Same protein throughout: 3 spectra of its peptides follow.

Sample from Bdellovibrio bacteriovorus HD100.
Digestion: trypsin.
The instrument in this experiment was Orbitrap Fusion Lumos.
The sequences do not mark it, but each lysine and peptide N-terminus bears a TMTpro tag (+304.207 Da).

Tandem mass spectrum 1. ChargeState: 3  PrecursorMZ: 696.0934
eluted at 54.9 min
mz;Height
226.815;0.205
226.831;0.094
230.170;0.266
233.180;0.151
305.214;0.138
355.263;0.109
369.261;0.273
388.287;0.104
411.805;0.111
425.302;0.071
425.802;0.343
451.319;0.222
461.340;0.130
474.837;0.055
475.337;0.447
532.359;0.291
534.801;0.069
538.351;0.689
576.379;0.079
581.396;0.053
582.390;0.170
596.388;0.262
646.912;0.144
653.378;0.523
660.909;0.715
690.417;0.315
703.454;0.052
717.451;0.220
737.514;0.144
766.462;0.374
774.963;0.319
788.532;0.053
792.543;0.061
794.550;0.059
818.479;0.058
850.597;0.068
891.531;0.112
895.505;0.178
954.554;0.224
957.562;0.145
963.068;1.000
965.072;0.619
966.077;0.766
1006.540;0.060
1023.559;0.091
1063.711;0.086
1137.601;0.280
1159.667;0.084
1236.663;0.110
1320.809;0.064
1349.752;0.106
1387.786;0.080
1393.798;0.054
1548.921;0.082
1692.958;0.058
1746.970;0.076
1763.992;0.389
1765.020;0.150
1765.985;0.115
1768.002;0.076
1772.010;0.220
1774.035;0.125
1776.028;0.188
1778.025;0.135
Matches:
#1 KLVNQEIDSK: 99%
Peak labels: 305.214 tag ion; 369.261 b1^2; 425.802 b2^2; 451.319 y1; 475.337 b3^2; 532.359 b4^2; 538.351 y2; 596.388 b5^2; 653.378 y3; 660.909 b6^2; 690.417 prec-17^3; 717.451 b7^2; 737.514 b1; 766.462 y4; 774.963 b8^2; 818.479 b9^2; 850.597 b2; 895.505 y5; 1006.540 y6-17; 1023.559 y6; 1063.711 b4; 1137.601 y7; 1236.663 y8; 1320.809 b6; 1349.752 y9; 1548.921 b8

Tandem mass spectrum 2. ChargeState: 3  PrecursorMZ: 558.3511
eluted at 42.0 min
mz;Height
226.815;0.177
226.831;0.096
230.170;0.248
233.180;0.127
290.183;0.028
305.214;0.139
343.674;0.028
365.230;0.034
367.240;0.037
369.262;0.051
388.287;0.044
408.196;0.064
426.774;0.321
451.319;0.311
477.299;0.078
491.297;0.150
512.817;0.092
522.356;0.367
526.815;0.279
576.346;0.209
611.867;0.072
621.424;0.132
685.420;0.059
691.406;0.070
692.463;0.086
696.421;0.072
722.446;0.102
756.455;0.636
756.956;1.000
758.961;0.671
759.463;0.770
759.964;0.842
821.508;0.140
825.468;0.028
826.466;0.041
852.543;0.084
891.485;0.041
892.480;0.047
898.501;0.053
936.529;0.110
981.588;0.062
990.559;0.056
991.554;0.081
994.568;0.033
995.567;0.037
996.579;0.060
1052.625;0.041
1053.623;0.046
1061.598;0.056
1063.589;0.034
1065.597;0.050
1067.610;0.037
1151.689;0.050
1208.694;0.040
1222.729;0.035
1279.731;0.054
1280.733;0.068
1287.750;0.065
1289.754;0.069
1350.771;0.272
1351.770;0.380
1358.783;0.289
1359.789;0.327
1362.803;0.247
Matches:
#1 KDEAVAK: 99%
Peak labels: 305.214 tag ion; 369.262 b1^2; 426.774 b2^2; 451.319 y1; 491.297 b3^2; 522.356 y2; 526.815 b4^2; 576.346 b5^2; 611.867 b6^2; 621.424 y3; 692.463 y4; 821.508 y5; 852.543 b2; 936.529 y6; 981.588 b3; 1052.625 b4; 1053.623 b4 isotope; 1151.689 b5; 1222.729 b6

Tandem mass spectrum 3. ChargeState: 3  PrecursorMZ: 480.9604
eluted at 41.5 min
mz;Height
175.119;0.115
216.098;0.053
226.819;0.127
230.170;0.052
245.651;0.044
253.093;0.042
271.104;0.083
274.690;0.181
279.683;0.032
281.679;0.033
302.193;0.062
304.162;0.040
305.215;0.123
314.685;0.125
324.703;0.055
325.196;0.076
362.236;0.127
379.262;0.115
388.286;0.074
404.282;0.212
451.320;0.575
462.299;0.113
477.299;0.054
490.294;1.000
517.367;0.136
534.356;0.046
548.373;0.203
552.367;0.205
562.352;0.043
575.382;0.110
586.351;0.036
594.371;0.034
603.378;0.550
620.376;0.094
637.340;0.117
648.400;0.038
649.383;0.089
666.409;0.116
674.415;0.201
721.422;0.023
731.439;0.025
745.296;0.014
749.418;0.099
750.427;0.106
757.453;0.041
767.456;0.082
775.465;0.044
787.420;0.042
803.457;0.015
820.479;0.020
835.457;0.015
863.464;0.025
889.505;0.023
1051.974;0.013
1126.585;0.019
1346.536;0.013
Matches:
#1 GQLATNTK: 99%
Peak labels: 216.098 int(TN); 305.215 tag ion; 324.703 y3-18^2; 325.196 y3-17^2; 362.236 b1; 451.320 y1; 462.299 a2; 490.294 b2; 534.356 y2-18; 552.367 y2; 575.382 a3; 586.351 b3-17; 603.378 b3; 648.400 y3-18; 649.383 y3-17; 666.409 y3; 674.415 b4; 750.427 y4-17; 757.453 b5-18; 767.456 y4; 775.465 b5; 820.479 y5-18; 889.505 b6

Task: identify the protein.
Type I restriction enzyme endonuclease subunit (hsdR, Q6MH63).

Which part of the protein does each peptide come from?
KLVNQEIDSK (239-248), KDEAVAK (480-486), GQLATNTK (593-600).

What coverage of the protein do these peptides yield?
2% of the sequence (25 out of 1075 residues).